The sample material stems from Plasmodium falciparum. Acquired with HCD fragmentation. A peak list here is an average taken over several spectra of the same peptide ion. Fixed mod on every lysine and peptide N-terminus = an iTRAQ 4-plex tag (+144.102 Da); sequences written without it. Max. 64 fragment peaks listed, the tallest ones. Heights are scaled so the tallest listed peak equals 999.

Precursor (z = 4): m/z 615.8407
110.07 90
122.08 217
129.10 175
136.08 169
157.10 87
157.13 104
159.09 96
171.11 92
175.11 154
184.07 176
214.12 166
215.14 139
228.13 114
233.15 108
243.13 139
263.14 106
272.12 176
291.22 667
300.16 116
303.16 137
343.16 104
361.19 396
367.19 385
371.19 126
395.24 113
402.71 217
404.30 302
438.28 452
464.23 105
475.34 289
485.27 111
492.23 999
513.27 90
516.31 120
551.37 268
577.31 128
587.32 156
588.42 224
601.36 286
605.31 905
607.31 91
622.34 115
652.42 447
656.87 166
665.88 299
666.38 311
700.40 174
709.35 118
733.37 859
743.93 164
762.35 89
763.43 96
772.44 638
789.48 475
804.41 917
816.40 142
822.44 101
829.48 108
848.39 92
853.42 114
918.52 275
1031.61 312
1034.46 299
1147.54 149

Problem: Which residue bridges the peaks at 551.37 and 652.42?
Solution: The interval measures 101.05 and matches threonine (T), residue mass 101.05.

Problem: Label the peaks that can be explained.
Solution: y1+ (291.22), y2+ (438.28), y3+ (551.37), y4+ (652.42), y5+ (789.48), y5++ (395.24), y6+ (918.52), y7+ (1031.61), y7++ (516.31), y9++ (601.36), y10++ (665.88), y12++ (743.93), y13++ (772.44), b2+ (361.19), b3+ (492.23), b4+ (605.31), b5+ (733.37), b6+ (804.41), y10-H2O++ (656.87), y13-H2O++ (763.43), a3+ (464.23), a4+ (577.31), GV-CO internal (129.10), GV internal (157.10), LG internal (171.11), GGV internal (214.12), TL internal (215.14), LGG internal (228.13), LE internal (243.13), EGI internal (300.16), GGVE internal (343.16), immonium H (110.07), y10++ isotope (666.38)

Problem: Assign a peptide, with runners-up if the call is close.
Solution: TDMIQALGGVEGILEHTLFK (99%)

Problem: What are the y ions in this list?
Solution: y1, y2, y3, y4, y5, y6, y7, y9, y10, y12 and y13.

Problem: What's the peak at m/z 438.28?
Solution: Peak at m/z 438.28, assigned y2+: the last 2 residues (FK), charge 1+.

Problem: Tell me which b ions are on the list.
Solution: b2, b3, b4, b5 and b6.